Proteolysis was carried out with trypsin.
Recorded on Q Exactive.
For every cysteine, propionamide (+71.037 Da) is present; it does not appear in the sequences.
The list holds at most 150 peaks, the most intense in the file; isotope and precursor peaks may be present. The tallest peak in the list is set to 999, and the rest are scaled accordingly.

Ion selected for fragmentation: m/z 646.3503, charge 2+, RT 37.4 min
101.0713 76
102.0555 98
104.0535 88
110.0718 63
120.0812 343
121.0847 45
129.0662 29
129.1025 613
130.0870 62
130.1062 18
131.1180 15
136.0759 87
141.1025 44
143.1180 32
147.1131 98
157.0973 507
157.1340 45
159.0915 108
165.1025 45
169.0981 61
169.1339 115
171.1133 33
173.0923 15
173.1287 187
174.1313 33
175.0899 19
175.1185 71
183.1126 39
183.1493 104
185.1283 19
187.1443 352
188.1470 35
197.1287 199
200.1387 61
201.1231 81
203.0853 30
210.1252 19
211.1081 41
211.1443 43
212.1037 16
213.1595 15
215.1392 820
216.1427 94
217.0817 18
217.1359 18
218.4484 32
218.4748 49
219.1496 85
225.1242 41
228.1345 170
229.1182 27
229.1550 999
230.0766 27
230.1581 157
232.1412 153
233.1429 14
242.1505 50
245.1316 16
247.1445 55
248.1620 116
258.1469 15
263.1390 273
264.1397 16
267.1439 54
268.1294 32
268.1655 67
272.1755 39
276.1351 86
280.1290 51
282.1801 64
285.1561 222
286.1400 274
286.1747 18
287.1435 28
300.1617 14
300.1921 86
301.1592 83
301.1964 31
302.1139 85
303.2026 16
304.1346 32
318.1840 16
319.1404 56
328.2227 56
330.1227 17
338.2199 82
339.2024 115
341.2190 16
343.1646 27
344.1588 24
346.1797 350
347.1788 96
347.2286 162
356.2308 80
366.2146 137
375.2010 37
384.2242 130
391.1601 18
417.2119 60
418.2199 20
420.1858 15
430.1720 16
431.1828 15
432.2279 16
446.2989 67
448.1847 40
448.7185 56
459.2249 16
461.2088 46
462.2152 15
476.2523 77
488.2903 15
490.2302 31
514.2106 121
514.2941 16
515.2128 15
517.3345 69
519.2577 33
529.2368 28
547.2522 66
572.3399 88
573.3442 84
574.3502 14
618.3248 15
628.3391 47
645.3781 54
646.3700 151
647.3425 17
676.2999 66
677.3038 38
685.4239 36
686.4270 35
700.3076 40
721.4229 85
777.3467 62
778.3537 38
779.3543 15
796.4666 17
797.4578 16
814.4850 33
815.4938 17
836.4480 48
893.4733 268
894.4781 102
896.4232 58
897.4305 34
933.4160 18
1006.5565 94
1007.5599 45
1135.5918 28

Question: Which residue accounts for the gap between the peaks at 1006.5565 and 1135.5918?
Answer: Gap of 129.0353 observed, consistent with residue mass 129.0426 for glutamate (E).

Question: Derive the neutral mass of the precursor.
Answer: The neutral mass is 1290.686 Da, from (m/z − 1.00728) × 2.

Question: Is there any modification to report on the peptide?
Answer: No reportable modification.

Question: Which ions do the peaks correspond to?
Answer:
- y1, 147.1131
- y2, 248.1620
- y3, 347.2286
- y4, 446.2989
- y5, 517.3345
- y7, 721.4229
- y8, 836.4480
- y9, 893.4733
- y10, 1006.5565
- y11, 1135.5918
- b2, 157.0973
- b3, 286.1400
- y1-NH3, 130.0870
- b3-H2O, 268.1294
- a2, 129.1025
- a3, 258.1469
- int. GDG, 230.0766
- int. GFA, 276.1351
- int. VVT-H2O, 282.1801
- int. VVT, 300.1921
- int. FAV, 318.1840
- int. GFAV, 375.2010
- int. DGFA, 391.1601
- immonium E, 102.0555
- immonium F, 120.0812
- immonium F isotope, 121.0847
- a2 isotope, 130.1062
- b3 isotope, 287.1435
- int. VVT isotope, 301.1964
- y9 isotope, 894.4781
- y10 isotope, 1007.5599

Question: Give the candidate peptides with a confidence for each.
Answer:
1) GVEIGDGFAVVTK (very high, 99%)

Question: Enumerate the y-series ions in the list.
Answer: y1, y2, y3, y4, y5, y7, y8, y9, y10 and y11.

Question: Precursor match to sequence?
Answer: The computed m/z is 646.3483; the error is therefore +3.2 ppm.

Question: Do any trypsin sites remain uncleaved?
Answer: None present.

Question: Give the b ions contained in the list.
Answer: b2 and b3.